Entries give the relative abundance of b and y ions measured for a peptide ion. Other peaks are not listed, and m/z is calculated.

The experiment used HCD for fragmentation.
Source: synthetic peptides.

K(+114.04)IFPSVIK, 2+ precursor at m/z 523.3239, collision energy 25
147.113 | 15.0 y1
260.197 | 11.0 y2
356.229 | 32.0 b2
359.265 | 2.0 y3
446.297 | 3.0 y4
503.298 | 25.0 b3
543.350 | 41.0 y5
687.382 | 2.0 b5
690.419 | 100.0 y6
786.451 | 19.0 b6
803.503 | 11.0 y7
899.535 | 18.0 b7

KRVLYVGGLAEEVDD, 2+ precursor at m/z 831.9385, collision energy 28
134.045 | 1.0 y1
249.072 | 17.0 y2
285.203 | 3.0 b2
348.140 | 9.0 y3
384.272 | 2.0 b3
437.269 | 1.0 b8 2+
477.183 | 5.0 y4
493.811 | 5.0 b9 2+
497.356 | 10.0 b4
529.329 | 13.0 b10 2+
593.851 | 30.0 b11 2+
606.225 | 3.0 y5
658.372 | 100.0 b12 2+
660.419 | 13.0 b5
677.262 | 3.0 y6
707.906 | 59.0 b13 2+
759.488 | 25.0 b6
765.420 | 57.0 b14 2+
816.509 | 6.0 b7
873.531 | 6.0 b8
904.389 | 4.0 y9
986.615 | 15.0 b9
1003.458 | 2.0 y10
1057.652 | 17.0 b10
1186.694 | 15.0 b11
1315.737 | 12.0 b12
1414.805 | 1.0 b13

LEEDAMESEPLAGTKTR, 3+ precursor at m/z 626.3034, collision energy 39
175.119 | 33.0 y1
243.134 | 31.0 b2
276.167 | 5.0 y2
372.177 | 4.0 b3
373.730 | 3.0 y7 2+
404.262 | 3.0 y3
422.256 | 25.0 y8 2+
505.309 | 6.0 y4
530.293 | 3.0 y10 2+
562.331 | 30.0 y5
594.815 | 4.0 y11 2+
633.368 | 51.0 y6
660.335 | 3.0 y12 2+
746.452 | 16.0 y7
843.505 | 100.0 y8
972.547 | 12.0 y9
1059.579 | 29.0 y10
1188.622 | 14.0 y11
1319.662 | 4.0 y12

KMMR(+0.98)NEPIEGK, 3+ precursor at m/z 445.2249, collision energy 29
147.113 | 6.0 y1
204.134 | 26.0 y2
260.143 | 5.0 b2
272.160 | 32.0 y5 2+
333.177 | 32.0 y3
391.183 | 15.0 b3
396.181 | 4.0 b6 2+
446.261 | 23.0 y4
543.314 | 100.0 y5
548.268 | 4.0 b4
603.286 | 3.0 y10 2+
662.311 | 8.0 b5
672.356 | 4.0 y6
786.399 | 3.0 y7
791.354 | 4.0 b6

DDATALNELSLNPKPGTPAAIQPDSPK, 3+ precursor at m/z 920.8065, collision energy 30
147.113 | 4.4 y1
231.061 | 62.2 b2
244.166 | 24.4 y2
302.098 | 46.7 b3
331.198 | 26.7 y3
403.146 | 35.5 b4
474.183 | 28.9 b5
512.277 | 15.6 y10 2+
543.277 | 77.8 y5
587.267 | 17.8 b6
639.838 | 24.4 y13 2+
671.336 | 22.2 y6
703.886 | 4.4 y14 2+
752.412 | 42.2 y15 2+
784.420 | 17.8 y7
809.433 | 26.7 y16 2+
830.353 | 11.1 b8
855.457 | 15.6 y8
909.491 | 42.2 y18 2+
966.033 | 28.9 y19 2+
1023.547 | 44.4 y10
1030.555 | 17.8 y20 2+
1087.576 | 53.3 y21 2+
1144.118 | 44.4 y22 2+
1179.637 | 37.8 y23 2+
1230.161 | 11.1 y24 2+
1278.669 | 100.0 y13
1503.817 | 26.7 y15
1617.859 | 4.4 y16

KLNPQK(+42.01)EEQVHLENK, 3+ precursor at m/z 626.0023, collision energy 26
147.113 | 9.0 y1
242.186 | 9.0 b2
261.156 | 27.0 y2
320.674 | 10.0 y5 2+
356.229 | 19.0 b3
370.208 | 4.0 y6 2+
376.227 | 7.0 b6 2+
390.198 | 10.0 y3
434.238 | 3.0 y7 2+
440.748 | 7.0 b7 2+
498.759 | 8.0 y8 2+
503.282 | 13.0 y4
505.269 | 3.0 b8 2+
563.280 | 3.0 y9 2+
569.299 | 8.0 b9 2+
581.341 | 6.0 b5
618.833 | 7.0 b10 2+
640.341 | 30.0 y5
648.333 | 7.0 y10 2+
687.362 | 22.0 b11 2+
739.410 | 11.0 y6
743.904 | 14.0 b12 2+
751.446 | 6.0 b6
760.889 | 100.0 y12 2+
808.426 | 61.0 b13 2+
817.910 | 56.0 y13 2+
865.447 | 23.0 b14 2+
867.468 | 7.0 y7
874.452 | 52.0 y14 2+
880.489 | 14.0 b7
996.511 | 7.0 y8
1009.531 | 11.0 b8
1125.553 | 7.0 y9
1137.590 | 4.0 b9
1236.658 | 9.0 b10

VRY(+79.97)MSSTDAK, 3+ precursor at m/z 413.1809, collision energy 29
147.113 | 37.0 y1
218.150 | 42.0 y2
250.107 | 5.0 b3 2+
256.177 | 15.0 b2
333.177 | 17.0 y3
359.143 | 4.0 b5 2+
434.225 | 21.0 y4
499.206 | 100.0 b3
521.257 | 24.0 y5
608.289 | 42.0 y6
630.247 | 13.0 b4
717.279 | 5.0 b5

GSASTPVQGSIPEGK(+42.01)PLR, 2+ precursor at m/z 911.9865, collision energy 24
175.119 | 3.0 y1
216.098 | 2.0 b3
303.130 | 1.0 b4
385.256 | 21.0 y3
404.178 | 9.0 b5
555.361 | 1.0 y4
600.299 | 4.0 b7
612.383 | 8.0 y5
710.401 | 82.0 y13 2+
728.357 | 7.0 b8
741.425 | 2.0 y6
760.925 | 17.0 y14 2+
785.379 | 3.0 b9
804.441 | 3.0 y15 2+
838.478 | 100.0 y7
839.960 | 2.0 y16 2+
872.411 | 3.0 b10
951.562 | 10.0 y8
985.495 | 13.0 b11
1038.594 | 10.0 y9
1095.616 | 40.0 y10
1211.590 | 2.0 b13
1223.674 | 23.0 y11
1322.743 | 4.0 y12
1419.795 | 60.0 y13
1438.717 | 5.0 b15
1520.843 | 3.0 y14

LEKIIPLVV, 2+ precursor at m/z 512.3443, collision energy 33
118.086 | 32.0 y1
217.155 | 44.0 y2
243.134 | 9.0 b2
347.729 | 19.0 b6 2+
371.229 | 11.0 b3
404.271 | 3.0 b7 2+
427.292 | 13.0 y4
484.313 | 33.0 b4
540.376 | 1.0 y5
597.397 | 38.0 b5
694.450 | 47.0 b6
781.555 | 3.0 y7
807.534 | 100.0 b7
906.602 | 11.0 b8
910.597 | 1.0 y8

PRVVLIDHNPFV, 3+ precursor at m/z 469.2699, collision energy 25
118.086 | 16.0 y1
226.653 | 2.0 b4 2+
265.155 | 2.0 y2
283.195 | 2.0 b5 2+
362.207 | 2.0 y3
452.298 | 5.0 b4
465.780 | 7.0 b8 2+
522.801 | 100.0 b9 2+
565.382 | 7.0 b5
571.327 | 52.0 b10 2+
644.862 | 20.0 b11 2+
793.493 | 2.0 b7
930.552 | 1.0 b8

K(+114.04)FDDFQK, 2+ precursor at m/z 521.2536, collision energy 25
147.113 | 61.0 y1
275.171 | 15.0 y2
384.172 | 2.0 b5 2+
390.214 | 36.0 b2
422.240 | 49.0 y3
505.241 | 22.0 b3
537.267 | 30.0 y4
620.267 | 36.0 b4
652.294 | 100.0 y5
767.336 | 23.0 b5
799.362 | 43.0 y6
895.394 | 34.0 b6

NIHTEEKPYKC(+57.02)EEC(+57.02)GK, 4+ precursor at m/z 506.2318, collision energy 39
147.113 | 32.0 y1
204.134 | 50.0 y2
228.134 | 5.0 b2
364.165 | 74.0 y3
365.193 | 20.0 b3
390.835 | 24.0 y9 3+
391.644 | 7.0 y6 2+
455.691 | 29.0 y7 2+
466.241 | 12.0 b4
493.208 | 27.0 y4
537.223 | 28.0 y8 2+
585.750 | 77.0 y9 2+
595.283 | 12.0 b5
598.931 | 16.0 y14 3+
622.250 | 32.0 y5
649.797 | 19.0 y10 2+
714.318 | 10.0 y11 2+
724.326 | 9.0 b6
778.840 | 7.0 y12 2+
782.281 | 100.0 y6
829.363 | 17.0 y13 2+
829.878 | 14.0 b13 2+
910.376 | 53.0 y7
1073.439 | 24.0 y8
1170.492 | 31.0 y9

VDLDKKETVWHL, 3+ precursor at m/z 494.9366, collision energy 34
132.102 | 10.0 y1
215.103 | 34.0 b2
269.161 | 100.0 y2
328.187 | 2.0 b3
443.214 | 2.0 b4
455.240 | 40.0 y3
456.751 | 6.0 y7 2+
520.798 | 32.0 y8 2+
554.309 | 8.0 y4
571.309 | 1.0 b5
578.311 | 29.0 y9 2+
634.854 | 25.0 y10 2+
655.356 | 15.0 y5
676.354 | 3.0 b11 2+
692.367 | 55.0 y11 2+
784.399 | 21.0 y6
912.494 | 24.0 y7
929.494 | 6.0 b8
1040.589 | 3.0 y8
1155.616 | 4.0 y9

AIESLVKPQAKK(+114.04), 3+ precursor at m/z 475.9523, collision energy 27
185.128 | 20.0 b2
261.156 | 7.0 y1
314.171 | 2.0 b3
343.203 | 3.0 y5 2+
389.251 | 2.0 y2
407.251 | 6.0 y6 2+
456.785 | 7.0 y7 2+
460.288 | 2.0 y3
513.327 | 8.0 y8 2+
556.843 | 41.0 y9 2+
613.356 | 3.0 b6
621.364 | 100.0 y10 2+
677.906 | 3.0 y11 2+
685.399 | 32.0 y5
813.494 | 9.0 y6
912.562 | 3.0 y7